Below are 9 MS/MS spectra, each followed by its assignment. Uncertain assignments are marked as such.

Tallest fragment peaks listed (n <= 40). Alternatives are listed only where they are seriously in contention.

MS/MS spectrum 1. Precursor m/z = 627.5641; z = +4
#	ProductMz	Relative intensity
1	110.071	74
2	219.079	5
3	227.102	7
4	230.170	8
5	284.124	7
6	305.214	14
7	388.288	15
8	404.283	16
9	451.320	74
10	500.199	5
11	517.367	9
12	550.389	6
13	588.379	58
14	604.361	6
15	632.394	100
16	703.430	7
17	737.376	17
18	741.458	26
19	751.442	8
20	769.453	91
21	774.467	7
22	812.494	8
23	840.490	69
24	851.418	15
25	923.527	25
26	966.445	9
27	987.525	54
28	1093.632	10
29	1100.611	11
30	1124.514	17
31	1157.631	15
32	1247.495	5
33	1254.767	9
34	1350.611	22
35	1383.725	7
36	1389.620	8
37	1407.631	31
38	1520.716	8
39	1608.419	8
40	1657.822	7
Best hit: [+304.2071]-VLDHAM[+15.9949]IGPEGTDNC[+45.9877]HK[+304.2071]
Probability: 90%
Fragment ions: 110.07 (H immonium), 219.08 (internal AM[+15.9949]), 227.10 (internal PE), 284.12 (internal GPE), 305.21 (tag ion), 404.28 (b_1), 451.32 (y_1), 500.20 (internal PEGTD), 517.37 (b_2), 588.38 (y_2), 632.39 (b_3), 737.38 (y_3), 741.46 (a_4), 751.44 (b_4-H2O), 769.45 (b_4), 812.49 (a_5), 840.49 (b_5), 851.42 (y_4), 923.53 (b_6-CH4SO), 966.45 (y_5), 987.53 (b_6), 1093.63 (b_8-CH4SO), 1100.61 (b_7), 1124.51 (y_7), 1157.63 (b_8), 1350.61 (y_9), 1383.73 (b_10), 1389.62 (y_10-H2O), 1407.63 (y_10), 1520.72 (y_11)

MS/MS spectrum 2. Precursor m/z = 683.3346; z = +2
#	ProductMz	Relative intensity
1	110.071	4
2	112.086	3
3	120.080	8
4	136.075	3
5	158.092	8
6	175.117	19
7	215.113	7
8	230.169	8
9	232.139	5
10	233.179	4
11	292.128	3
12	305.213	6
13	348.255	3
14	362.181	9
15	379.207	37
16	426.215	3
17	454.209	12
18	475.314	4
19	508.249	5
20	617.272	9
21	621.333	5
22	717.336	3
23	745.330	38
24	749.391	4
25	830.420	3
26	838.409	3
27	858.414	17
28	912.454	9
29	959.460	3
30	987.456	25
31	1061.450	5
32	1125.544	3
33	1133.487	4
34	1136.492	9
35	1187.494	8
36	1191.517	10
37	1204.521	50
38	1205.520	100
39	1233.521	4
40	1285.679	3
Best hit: [+304.2071]-C[+45.9877]YQLEFGR
Probability: 90%
Fragment ions: 112.09 (R-NH3 immonium), 120.08 (F immonium), 136.08 (Y immonium), 158.09 (y_1-NH3), 175.12 (y_1), 215.11 (y_2-NH3), 232.14 (y_2), 292.13 (internal YQ), 305.21 (tag ion), 362.18 (y_3-NH3), 379.21 (y_3), 426.22 (a_1), 454.21 (b_1), 508.25 (y_4), 617.27 (b_2), 621.33 (y_5), 717.34 (a_3), 745.33 (b_3), 749.39 (y_6), 830.42 (a_4), 858.41 (b_4), 912.45 (y_7), 959.46 (a_5), 987.46 (b_5)

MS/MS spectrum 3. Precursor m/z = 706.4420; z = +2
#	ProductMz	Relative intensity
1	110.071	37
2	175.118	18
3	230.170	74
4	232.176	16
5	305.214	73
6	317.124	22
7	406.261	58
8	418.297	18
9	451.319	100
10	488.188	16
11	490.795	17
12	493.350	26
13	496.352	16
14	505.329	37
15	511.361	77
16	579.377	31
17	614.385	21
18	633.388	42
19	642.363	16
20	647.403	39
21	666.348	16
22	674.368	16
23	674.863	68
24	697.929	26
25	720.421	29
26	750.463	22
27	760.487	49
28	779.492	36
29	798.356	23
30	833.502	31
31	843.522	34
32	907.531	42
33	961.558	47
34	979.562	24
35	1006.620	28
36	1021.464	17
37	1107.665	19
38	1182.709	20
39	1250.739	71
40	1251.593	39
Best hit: (tmtpro)-TVQSLQK(tmtpro)
Probability: 99%
Fragment ions: 305.21 (tag ion), 406.26 (b_1), 451.32 (y_1), 505.33 (b_2), 579.38 (y_2), 633.39 (b_3), 697.93 (p-NH3 2+), 720.42 (b_4), 779.49 (y_4), 833.50 (b_5), 961.56 (b_6), 1006.62 (y_6)

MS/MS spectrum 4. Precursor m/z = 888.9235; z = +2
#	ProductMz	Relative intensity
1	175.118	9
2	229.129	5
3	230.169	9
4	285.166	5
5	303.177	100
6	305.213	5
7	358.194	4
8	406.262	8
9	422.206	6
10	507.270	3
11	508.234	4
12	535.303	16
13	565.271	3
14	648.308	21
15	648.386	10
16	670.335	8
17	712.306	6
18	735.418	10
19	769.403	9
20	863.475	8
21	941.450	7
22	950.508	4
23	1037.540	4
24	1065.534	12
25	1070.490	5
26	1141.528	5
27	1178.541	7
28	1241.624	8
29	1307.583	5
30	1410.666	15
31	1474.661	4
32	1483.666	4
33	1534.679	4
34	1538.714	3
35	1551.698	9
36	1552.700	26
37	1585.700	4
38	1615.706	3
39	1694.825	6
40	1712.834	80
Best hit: (tmtpro)-TELSQSDM(ox)FDQR
Probability: 99%
Fragment ions: 175.12 (y_1), 285.17 (y_2-H2O), 303.18 (y_2), 305.21 (tag ion), 406.26 (b_1), 535.30 (b_2), 565.27 (y_4), 648.31 (y_5-CH4SO), 648.39 (b_3), 712.31 (y_5), 735.42 (b_4), 863.48 (b_5), 950.51 (b_6), 1037.54 (a_7), 1065.53 (b_7), 1178.54 (y_10-CH4SO), 1307.58 (y_11-CH4SO), 1410.67 (b_10-CH4SO), 1474.66 (b_10), 1538.71 (b_11-CH4SO), 1585.70 (b_11-NH3)

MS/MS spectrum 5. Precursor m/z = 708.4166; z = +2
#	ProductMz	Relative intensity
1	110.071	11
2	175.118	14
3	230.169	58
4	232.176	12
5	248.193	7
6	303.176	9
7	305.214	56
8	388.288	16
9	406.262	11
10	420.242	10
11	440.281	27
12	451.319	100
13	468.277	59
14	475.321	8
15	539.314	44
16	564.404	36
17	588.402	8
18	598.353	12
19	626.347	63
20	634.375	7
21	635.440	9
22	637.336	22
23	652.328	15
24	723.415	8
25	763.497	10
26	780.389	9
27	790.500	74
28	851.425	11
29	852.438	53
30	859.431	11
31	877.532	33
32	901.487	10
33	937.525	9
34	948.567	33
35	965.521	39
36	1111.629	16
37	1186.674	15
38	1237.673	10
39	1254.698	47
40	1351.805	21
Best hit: [+304.2071]-VALDC[+45.9877]IK[+304.2071]
Probability: 60%
Alternative assignments: [+304.2071]-TMDQALK[+304.2071] selected as M+1 20%
Another sequence also explains some of the peaks.
Fragment ions, taking the likeliest candidate: 305.21 (tag ion), 451.32 (y_1), 475.32 (b_2), 564.40 (y_2), 588.40 (b_3), 852.44 (b_5), 965.52 (b_6)

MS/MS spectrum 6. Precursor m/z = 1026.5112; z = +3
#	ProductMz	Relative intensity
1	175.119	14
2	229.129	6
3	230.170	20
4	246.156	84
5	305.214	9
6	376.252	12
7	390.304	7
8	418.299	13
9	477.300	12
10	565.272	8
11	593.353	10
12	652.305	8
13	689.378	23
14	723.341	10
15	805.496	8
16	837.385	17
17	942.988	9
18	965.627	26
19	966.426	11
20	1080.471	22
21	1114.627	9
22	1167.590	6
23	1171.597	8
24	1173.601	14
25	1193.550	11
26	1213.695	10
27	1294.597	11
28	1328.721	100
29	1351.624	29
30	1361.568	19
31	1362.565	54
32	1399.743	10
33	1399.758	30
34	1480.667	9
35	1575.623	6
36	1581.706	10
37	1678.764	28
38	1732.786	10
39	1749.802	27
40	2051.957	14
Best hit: [+304.2071]-IK[+304.2071]DC[+45.9877]VDAPTEGTLNENASFGDAR
Probability: 90%
Fragment ions: 175.12 (y_1), 229.13 (y_2-NH3), 246.16 (y_2), 305.21 (tag ion), 390.30 (a_1), 418.30 (b_1), 565.27 (y_5), 652.31 (y_6), 723.34 (y_7), 837.39 (y_8), 942.99 (b_12 2+), 965.63 (b_3), 966.43 (y_9), 1080.47 (y_10), 1114.63 (b_4), 1193.55 (y_11), 1213.70 (b_5), 1294.60 (y_12), 1328.72 (b_6), 1351.62 (y_13), 1399.76 (b_7), 1480.67 (y_14), 1581.71 (y_15), 1678.76 (y_16), 1732.79 (y_17-NH3), 1749.80 (y_17)

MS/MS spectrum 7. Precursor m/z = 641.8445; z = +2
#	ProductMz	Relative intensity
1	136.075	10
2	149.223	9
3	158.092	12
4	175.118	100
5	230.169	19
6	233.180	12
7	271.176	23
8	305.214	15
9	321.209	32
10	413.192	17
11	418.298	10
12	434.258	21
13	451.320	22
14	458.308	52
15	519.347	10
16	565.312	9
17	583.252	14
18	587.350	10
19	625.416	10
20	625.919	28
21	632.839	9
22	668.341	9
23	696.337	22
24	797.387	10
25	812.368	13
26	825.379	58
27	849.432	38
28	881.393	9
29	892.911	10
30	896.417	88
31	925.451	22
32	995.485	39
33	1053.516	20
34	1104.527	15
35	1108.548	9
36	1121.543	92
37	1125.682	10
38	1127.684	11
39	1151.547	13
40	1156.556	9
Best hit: [+304.2071]-EC[+45.9877]IEAVIR
Probability: 90%
Fragment ions: 158.09 (y_1-NH3), 175.12 (y_1), 271.18 (y_2-NH3), 305.21 (tag ion), 434.26 (b_1), 458.31 (y_4), 583.25 (b_2), 587.35 (y_5), 632.84 (p-H2O 2+), 668.34 (a_3), 696.34 (b_3), 797.39 (a_4), 825.38 (b_4), 849.43 (y_7), 896.42 (b_5), 995.49 (b_6)

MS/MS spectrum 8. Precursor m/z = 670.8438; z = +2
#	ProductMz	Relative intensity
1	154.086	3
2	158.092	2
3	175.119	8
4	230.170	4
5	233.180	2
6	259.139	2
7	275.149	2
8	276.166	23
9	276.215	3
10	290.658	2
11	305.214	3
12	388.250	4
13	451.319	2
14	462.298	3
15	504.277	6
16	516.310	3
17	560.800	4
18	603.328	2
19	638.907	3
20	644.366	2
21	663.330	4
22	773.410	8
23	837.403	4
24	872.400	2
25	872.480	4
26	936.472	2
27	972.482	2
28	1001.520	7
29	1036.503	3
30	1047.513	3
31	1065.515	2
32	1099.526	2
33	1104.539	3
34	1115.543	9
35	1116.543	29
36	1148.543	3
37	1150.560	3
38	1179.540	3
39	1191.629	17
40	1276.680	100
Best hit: (tmtpro)-M(ox)QQEVETR
Probability: 99%
Fragment ions: 158.09 (y_1-NH3), 175.12 (y_1), 259.14 (y_2-NH3), 276.17 (y_2), 305.21 (tag ion), 504.28 (y_4), 516.31 (b_2-CH4SO), 644.37 (b_3-CH4SO), 773.41 (b_4-CH4SO), 837.40 (b_4), 872.40 (y_7-NH3), 872.48 (b_5-CH4SO), 936.47 (b_5), 1001.52 (b_6-CH4SO), 1047.51 (b_6-H2O), 1065.52 (b_6), 1148.54 (b_7-H2O)

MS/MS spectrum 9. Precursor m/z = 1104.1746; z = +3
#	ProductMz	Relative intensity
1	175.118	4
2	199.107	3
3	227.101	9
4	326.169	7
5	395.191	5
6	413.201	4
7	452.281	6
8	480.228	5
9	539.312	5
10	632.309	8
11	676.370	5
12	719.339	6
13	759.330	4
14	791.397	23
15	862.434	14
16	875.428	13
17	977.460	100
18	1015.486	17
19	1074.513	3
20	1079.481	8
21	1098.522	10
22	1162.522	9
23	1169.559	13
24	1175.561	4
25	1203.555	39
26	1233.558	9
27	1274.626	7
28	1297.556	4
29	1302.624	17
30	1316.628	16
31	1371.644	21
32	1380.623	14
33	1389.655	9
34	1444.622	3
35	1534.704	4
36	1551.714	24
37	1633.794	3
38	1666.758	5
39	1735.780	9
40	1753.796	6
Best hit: (tmtpro)-FSHDADPEVSYNSIFAM(ox)GM(ox)VGSGTNNAR
Probability: 99%
Fragment ions: 175.12 (y_1), 199.11 (internal PE-CO), 227.10 (internal PE), 326.17 (internal PEV), 413.20 (internal PEVS), 452.28 (b_1), 480.23 (b_6-H2O 2+), 539.31 (b_2), 632.31 (y_6), 676.37 (b_3), 719.34 (y_7), 759.33 (y_8-NH3), 791.40 (b_4), 862.43 (b_5), 875.43 (y_9), 977.46 (b_6), 1015.49 (y_11-CH4SO), 1074.51 (b_7), 1079.48 (y_11), 1162.52 (y_12-CH4SO), 1175.56 (a_8), 1203.56 (b_8), 1233.56 (y_13-CH4SO), 1274.63 (a_9), 1297.56 (y_13), 1302.62 (b_9), 1371.64 (b_10-H2O), 1380.62 (y_14-CH4SO), 1389.66 (b_10), 1444.62 (y_14), 1534.70 (b_11-H2O), 1666.76 (b_12), 1735.78 (b_13-H2O), 1753.80 (b_13)

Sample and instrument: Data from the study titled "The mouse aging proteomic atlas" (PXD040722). Species sampled: Mus musculus. The peptides come from proteins digested with trypsin. Instrument | Orbitrap Fusion Lumos.